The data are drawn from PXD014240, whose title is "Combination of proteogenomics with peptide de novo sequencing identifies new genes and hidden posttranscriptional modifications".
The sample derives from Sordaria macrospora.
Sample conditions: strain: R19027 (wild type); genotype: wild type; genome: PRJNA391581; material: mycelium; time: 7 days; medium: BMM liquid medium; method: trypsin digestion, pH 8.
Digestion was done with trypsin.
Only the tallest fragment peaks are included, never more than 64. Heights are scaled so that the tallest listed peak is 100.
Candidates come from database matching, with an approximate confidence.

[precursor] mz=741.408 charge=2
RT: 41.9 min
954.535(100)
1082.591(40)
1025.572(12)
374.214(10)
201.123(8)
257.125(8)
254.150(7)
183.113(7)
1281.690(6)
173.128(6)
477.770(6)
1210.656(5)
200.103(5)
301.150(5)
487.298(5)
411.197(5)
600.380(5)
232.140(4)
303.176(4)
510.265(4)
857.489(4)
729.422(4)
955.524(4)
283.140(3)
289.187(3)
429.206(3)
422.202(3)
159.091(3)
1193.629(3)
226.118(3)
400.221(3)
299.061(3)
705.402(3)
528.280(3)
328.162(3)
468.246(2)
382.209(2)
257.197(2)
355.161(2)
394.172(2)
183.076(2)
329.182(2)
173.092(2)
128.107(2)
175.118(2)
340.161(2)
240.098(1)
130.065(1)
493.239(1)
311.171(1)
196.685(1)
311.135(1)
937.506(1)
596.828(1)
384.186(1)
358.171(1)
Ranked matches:
1. VTAQGAPQELIAAGR (0.99)
Formula: C63H108N20O21
Theoretical neutral mass: 1480.7998 Da
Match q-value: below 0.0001
From protein: ATP-dependent bile acid permease (SMACR_03122, A0A8S8ZWK8)
Organism: Sordaria macrospora
Observed mass: 1480.801 Da
Peak assignments:
mz,ion
175.118,y1
232.140,y2
303.176,y3
374.214,y4
487.298,y5
600.380,y6
729.422,y7
857.489,y8
954.535,y9
477.770,y9++
1025.572,y10
1082.591,y11
1210.656,y12
1281.690,y13
201.123,b2
400.221,b4
528.280,b6
937.506,y9-NH3
1193.629,y12-NH3
596.828,y12-H2O++
183.113,b2-H2O
254.150,b3-H2O
382.209,b4-H2O
510.265,b6-H2O
173.128,a2
173.092,int TA
200.103,int AQ
226.118,int PQ
257.125,int AQG
283.140,int TAQ-H2O
301.150,int TAQ
328.162,int AQGA
355.161,int PQE
358.171,int TAQG
468.246,int PQEL